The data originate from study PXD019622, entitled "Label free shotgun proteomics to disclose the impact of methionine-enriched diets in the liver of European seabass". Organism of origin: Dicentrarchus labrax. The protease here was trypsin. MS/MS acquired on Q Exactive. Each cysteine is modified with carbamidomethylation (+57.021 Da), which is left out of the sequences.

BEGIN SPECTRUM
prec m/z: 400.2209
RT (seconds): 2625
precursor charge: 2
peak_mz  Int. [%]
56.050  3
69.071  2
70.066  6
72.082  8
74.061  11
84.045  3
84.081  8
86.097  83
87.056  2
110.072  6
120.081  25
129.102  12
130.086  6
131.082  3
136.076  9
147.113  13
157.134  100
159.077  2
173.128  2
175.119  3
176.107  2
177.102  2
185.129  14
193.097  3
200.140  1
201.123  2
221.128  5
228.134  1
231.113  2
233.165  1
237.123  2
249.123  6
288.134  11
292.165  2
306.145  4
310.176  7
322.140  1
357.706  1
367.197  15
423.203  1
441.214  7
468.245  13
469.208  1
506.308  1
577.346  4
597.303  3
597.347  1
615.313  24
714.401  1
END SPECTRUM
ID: AIFTGYK (99%)
Mods: none | Formula: C39H58N8O10 | Calculated mass: 798.4276 Da | Share of listed intensity explained: 85% | Cleavages seen: 5 of 6 | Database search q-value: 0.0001 | From protein: Large ribosomal subunit protein eL33 (A0A8C4F476) | Residues: 88-94 | Organism: Dicentrarchus labrax | Order not fixed by the main ion series: A1-I2
Interpreted peaks:
74.061 → Imm-T
84.081 → Imm-K-17
86.097 → Imm-L/I
120.081 → Imm-F
129.102 → y1-18
130.086 → y1-17
131.082 → internal-TG-28
136.076 → Imm-Y
147.113 → y1
157.134 → a2
159.077 → internal-TG
185.129 → b2
221.128 → internal-FT-28
231.113 → internal-FT-18
249.123 → internal-FT
288.134 → internal-FTG-18
292.165 → y2-18
306.145 → internal-FTG
310.176 → y2
322.140 → internal-TGY
367.197 → y3
468.245 → y4
469.208 → internal-FTGY
597.303 → y5-18
615.313 → y5